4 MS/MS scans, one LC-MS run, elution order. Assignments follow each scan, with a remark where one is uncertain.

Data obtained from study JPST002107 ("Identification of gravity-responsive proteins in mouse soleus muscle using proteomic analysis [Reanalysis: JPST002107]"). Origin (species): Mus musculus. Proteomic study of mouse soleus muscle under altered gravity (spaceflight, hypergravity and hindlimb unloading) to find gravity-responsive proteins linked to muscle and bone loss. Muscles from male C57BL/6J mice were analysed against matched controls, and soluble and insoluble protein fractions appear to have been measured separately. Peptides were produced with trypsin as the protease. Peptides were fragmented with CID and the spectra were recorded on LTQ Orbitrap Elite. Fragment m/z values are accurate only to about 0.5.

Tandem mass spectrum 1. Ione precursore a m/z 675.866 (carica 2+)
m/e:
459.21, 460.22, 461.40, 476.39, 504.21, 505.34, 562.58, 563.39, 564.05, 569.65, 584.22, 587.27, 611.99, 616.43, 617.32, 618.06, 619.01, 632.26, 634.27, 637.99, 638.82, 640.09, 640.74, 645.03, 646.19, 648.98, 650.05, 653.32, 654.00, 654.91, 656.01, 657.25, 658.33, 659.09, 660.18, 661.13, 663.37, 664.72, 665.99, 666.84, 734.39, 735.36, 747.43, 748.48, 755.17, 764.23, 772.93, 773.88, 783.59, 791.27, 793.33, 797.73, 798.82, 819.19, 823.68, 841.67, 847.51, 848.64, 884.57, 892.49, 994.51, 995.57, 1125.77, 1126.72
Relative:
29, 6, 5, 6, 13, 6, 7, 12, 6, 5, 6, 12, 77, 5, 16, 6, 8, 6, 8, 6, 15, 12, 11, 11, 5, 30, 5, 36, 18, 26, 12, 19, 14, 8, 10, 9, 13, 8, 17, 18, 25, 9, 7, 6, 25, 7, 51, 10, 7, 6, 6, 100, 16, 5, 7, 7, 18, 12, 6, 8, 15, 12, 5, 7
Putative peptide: [+57.0215]-APMFIFKPQSK, leaning, 70%
Measured neutral mass: 1349.717 Da
Assignments:
y10++	611.99
y4	459.21
y6	734.39
parent-H2O++	666.84
y7	847.51
b5	617.32
y8	994.51
b4	504.21
y5	587.27
y7 13C	848.64
y8 13C	995.57
y9++	563.39
y6 13C	735.36
b7	892.49
b6	764.23
y4 13C	460.22
b4 13C	505.34

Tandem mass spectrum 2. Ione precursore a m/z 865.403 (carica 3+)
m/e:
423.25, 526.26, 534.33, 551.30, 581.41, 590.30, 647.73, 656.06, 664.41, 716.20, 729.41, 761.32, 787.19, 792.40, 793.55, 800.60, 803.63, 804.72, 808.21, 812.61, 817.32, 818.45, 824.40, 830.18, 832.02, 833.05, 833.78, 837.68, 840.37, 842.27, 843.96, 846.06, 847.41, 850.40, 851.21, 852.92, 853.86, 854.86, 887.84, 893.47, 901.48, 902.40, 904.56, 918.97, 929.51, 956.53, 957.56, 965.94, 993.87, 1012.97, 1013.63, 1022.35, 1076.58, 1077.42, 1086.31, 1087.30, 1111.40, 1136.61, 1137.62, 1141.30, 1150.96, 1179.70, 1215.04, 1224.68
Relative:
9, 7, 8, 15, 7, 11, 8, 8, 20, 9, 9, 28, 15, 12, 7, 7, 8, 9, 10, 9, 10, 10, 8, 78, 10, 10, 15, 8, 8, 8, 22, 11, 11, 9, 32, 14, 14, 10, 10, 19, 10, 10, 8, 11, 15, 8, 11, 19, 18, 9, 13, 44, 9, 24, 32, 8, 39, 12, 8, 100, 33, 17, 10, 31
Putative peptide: RAGAEGSSNVFSM[+15.9949]FDQ[+0.9840]TQIQEFK, leaning, 80% / RAGAEGSSNVFSM[+15.9949]FDQTQIQEFK isolated at M+1, doubtful, 10%
Measured neutral mass: 2593.187 Da
Assignments, taking the likeliest candidate:
b9	830.18
y8 or b19++	1022.35
b21++	1150.96
b20++	1086.31
b16++	851.21
b22++	1224.68
y5	664.41
b18++	965.94
y7	893.47
b15++	787.19
y4	551.30
b10	929.51
b19-H2O++	1013.63
y6	792.40
b8 or y11++	716.20
y3	423.25
b11	1076.58
b14++	729.41
b13++	656.06
y6 13C	793.55

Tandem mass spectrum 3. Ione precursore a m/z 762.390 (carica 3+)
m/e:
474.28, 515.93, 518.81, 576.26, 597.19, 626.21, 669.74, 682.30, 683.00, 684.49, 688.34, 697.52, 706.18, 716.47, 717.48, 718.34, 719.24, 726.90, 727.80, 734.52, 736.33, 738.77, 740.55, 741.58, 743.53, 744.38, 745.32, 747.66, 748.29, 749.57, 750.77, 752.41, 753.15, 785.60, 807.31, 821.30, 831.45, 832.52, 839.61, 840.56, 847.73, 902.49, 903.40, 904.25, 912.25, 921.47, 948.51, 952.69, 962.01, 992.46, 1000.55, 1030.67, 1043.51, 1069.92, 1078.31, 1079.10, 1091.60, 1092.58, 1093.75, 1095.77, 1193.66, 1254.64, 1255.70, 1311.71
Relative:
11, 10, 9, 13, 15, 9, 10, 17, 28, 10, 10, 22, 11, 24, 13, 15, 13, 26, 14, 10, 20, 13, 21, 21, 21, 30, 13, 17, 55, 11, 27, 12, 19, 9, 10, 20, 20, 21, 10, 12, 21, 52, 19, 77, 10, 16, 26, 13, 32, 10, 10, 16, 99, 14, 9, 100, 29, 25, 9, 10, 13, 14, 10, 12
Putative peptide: KAYDLQ[+0.9840]SDAVYKADLEWLR, doubtful, 25%
Measured neutral mass: 2284.148 Da
Assignments:
y18++	1079.10
y17++	1043.51
y15++	904.25
y7	902.49
y16++	962.01
y5	716.47
y6	831.45
y7 13C	903.40
y8	1030.67
y9	1193.66
y5 13C	717.48
y3	474.28
y8++	515.93
b7	807.31
b14++	785.60

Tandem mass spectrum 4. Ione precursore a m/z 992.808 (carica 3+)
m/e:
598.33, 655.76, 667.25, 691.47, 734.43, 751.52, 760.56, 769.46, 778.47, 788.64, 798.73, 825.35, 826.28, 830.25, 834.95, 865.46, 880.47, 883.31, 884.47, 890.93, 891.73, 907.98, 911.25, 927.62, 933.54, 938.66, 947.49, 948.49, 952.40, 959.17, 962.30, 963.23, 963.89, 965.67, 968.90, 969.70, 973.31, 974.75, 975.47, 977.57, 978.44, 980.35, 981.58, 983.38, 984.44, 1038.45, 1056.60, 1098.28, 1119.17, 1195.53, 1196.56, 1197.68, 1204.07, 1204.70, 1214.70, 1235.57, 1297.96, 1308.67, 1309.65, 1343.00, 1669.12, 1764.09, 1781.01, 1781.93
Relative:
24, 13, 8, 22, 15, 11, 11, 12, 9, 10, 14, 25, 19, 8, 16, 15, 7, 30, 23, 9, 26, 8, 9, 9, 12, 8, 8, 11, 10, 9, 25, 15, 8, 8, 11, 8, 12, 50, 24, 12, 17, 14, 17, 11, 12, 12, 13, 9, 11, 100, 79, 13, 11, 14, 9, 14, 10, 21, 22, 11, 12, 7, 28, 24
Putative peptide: VTATYNQSPASFLSSILPSQPDYC[+57.0215]NSK isolated at M+1, doubtful, 35%
Measured neutral mass: 2975.402 Da (M+1 peak)
Assignments:
y10	1195.53
y10 13C	1196.56
y7	883.31
b17	1781.01
b9	962.30
y10++	598.33
b17 13C	1781.93
y11	1308.67
b8	865.46
b14++	734.43
b9 13C	963.23
y14++	798.73
b19++	983.38
y9	1098.28
b7	778.47
b17++	890.93
b17-NH3	1764.09